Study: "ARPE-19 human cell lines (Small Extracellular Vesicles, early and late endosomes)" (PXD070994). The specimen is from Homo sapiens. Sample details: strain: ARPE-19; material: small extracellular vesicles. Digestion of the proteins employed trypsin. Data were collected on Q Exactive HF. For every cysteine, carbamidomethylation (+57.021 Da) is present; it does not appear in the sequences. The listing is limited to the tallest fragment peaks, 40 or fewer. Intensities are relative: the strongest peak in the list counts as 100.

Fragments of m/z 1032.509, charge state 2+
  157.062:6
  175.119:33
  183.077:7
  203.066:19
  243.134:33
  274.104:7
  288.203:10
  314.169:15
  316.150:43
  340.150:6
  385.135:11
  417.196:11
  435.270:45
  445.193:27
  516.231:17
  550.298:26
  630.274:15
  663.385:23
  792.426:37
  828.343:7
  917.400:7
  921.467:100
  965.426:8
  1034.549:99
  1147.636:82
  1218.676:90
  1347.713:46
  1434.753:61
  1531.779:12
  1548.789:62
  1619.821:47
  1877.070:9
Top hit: SDLEANSEALIQ(deam)EIDFLR
Confidence in the match: 0.99
Not ruled out: none found
Chemical formula: C89H142N22O34; Calculated mass: 2063.0059 Da; Cleavages seen: 16 of 17; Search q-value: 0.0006; Precursor neutral mass: 2063.003 Da
Interpreted peaks:
  157.062:6 "unassigned"
  175.119:33 "y1"
  183.077:7 "unassigned"
  203.066:19 "b2"
  243.134:33 "int. LE"
  274.104:7 "unassigned"
  288.203:10 "y2"
  314.169:15 "int. LEA"
  316.150:43 "b3"
  340.150:6 "unassigned"
  385.135:11 "unassigned"
  417.196:11 "a4"
  435.270:45 "y3"
  445.193:27 "b4"
  516.231:17 "b5"
  550.298:26 "y4"
  630.274:15 "b6"
  663.385:23 "y5"
  792.426:37 "y6"
  828.343:7 "b8-H2O"
  917.400:7 "unassigned"
  921.467:100 "y7"
  965.426:8 "unassigned"
  1034.549:99 "y8"
  1147.636:82 "y9"
  1218.676:90 "y10"
  1347.713:46 "y11"
  1434.753:61 "y12"
  1531.779:12 "y13-NH3"
  1548.789:62 "y13"
  1619.821:47 "y14"
  1877.070:9 "unassigned"